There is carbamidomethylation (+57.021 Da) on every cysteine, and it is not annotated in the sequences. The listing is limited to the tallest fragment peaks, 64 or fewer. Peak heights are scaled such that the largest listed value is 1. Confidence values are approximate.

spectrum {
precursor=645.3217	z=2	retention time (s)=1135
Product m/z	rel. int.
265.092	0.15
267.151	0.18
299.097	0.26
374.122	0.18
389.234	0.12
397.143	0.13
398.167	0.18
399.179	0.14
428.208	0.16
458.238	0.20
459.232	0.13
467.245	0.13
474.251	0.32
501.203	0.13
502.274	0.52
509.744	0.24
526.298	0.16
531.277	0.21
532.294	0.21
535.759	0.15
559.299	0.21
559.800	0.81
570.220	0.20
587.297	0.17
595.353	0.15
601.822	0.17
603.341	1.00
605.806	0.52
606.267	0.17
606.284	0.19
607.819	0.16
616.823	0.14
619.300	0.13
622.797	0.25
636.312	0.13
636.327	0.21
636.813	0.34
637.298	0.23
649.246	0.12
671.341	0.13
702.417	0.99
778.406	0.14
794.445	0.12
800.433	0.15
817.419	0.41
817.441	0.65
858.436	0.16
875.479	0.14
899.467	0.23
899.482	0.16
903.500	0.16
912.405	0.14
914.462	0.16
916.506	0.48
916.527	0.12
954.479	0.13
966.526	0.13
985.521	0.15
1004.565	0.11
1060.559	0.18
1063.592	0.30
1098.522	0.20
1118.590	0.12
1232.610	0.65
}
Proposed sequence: GN[+0.9840]GGSVDVKDNVK, probability 98%
Modified residues: deamidation on N2; Theoretical neutral mass: 1288.6259 Da; Matched intensity: 37%; Backbone bonds with an ion: 8 of 12; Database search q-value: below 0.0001; Protein match: PorT family protein (D1632_11095, A0A3M7LBI4); Location: 130-142; Measured neutral mass: 1288.629 Da
Fragment ions: 603.341 (y5), 702.417 (y6), 817.441 (y7), 916.506 (y8), 502.274 (y9++), 1060.559 (y10), 559.299 (y11++), 1232.610 (y12), 899.482 (y8-NH3), 985.521 (y9-H2O), 570.220 (b7-H2O), 912.405 (b10-H2O), 636.312 (precursor-H2O++), 636.813 (precursor-NH3++)

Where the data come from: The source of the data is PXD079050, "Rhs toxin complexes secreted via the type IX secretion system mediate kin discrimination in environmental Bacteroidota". The sample is from Chryseobacterium nematophagum. Conditions of this sample: material: culture supernatant (secreted proteins); genotype: wild type; time: overnight culture; extract: TCA precipitation. Digest: trypsin. Acquired on timsTOF HT.